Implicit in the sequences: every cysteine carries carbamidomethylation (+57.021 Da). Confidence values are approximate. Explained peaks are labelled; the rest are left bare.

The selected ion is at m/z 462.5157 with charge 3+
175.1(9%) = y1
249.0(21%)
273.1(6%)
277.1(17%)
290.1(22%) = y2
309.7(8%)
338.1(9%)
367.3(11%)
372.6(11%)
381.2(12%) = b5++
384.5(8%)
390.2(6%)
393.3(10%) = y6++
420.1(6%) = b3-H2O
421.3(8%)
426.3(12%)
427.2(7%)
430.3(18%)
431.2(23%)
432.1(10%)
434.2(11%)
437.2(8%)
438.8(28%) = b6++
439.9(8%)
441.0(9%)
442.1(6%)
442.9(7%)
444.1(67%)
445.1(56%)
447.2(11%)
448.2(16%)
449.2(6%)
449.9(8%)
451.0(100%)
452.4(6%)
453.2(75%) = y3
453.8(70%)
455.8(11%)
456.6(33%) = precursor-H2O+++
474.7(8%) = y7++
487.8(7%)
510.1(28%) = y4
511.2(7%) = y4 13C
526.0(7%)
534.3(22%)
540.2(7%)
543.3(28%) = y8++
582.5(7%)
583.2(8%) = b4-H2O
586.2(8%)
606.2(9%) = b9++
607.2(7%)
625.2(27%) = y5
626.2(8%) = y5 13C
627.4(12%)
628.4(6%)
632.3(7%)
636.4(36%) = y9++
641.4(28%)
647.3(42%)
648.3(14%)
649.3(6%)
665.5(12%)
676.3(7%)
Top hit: NWHYCDGYDR, probability 0.99
Modifications: only the fixed ones
Chemical formula: C60H76N18O19S
Calculated monoisotopic mass: 1384.5255 Da
Share of listed intensity explained: 31%
Backbone bonds with an ion: 9 of 9
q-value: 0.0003
Order not shown by the fragments: none

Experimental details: Instrument: Orbitrap Fusion ETD; fragmentation: CID. Low-resolution MS/MS; allow 0.5 m/z on fragment masses. Material: synthetic peptides.